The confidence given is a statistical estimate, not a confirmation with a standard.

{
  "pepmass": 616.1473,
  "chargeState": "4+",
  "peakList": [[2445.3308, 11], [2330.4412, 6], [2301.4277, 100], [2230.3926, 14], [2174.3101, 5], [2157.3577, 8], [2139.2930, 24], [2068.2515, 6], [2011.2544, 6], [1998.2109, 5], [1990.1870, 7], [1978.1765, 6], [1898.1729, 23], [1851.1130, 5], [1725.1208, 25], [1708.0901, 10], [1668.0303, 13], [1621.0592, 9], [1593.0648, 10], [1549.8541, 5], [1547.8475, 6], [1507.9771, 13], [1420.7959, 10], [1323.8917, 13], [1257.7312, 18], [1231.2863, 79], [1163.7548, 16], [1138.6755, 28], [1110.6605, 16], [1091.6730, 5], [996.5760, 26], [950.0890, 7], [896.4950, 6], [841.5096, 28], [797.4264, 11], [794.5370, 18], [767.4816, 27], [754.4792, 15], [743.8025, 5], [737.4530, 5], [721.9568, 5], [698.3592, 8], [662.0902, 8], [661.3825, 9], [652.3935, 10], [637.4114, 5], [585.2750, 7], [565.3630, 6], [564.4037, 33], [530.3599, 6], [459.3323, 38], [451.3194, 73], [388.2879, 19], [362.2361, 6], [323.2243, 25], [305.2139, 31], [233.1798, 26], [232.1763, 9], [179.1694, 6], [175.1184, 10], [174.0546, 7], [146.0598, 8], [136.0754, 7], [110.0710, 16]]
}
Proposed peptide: (tmtpro)-GK(tmtpro)PK(tmtpro)PSISW(kyn)LK(tmtpro) (90%)
Modifications: a TMTpro tag on the N-terminus, a TMTpro tag on K2, a TMTpro tag on K4, oxidation to kynurenine on W9 and a TMTpro tag on K11 | Formula: C90[13C]28H197N19[15N]8O27 | Mass error: +1.1 ppm | Intensity explained: 40% | Protein: Titin (Ttn, A2ASS6) | Residues: 29378-29388 | Species: Mus musculus | Measured neutral mass: 2460.560 Da
Assignments:
305.2139,cleaved tag
362.2361,b1
451.3194,y1
564.4037,y2
737.4530,y3-17
754.4792,y3
794.5370,b2
841.5096,y4
1138.6755,y7
1231.2863,precursor^2
1323.8917,b4
1507.9771,b6
1593.0648,a7
1621.0592,b7
1668.0303,y9
1708.0901,b8
1898.1729,b9
2011.2544,b10

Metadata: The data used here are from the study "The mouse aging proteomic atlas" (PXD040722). The biological source of the sample is Mus musculus. Proteins were proteolysed with trypsin. Tandem mass spectra were obtained on Orbitrap Fusion Lumos.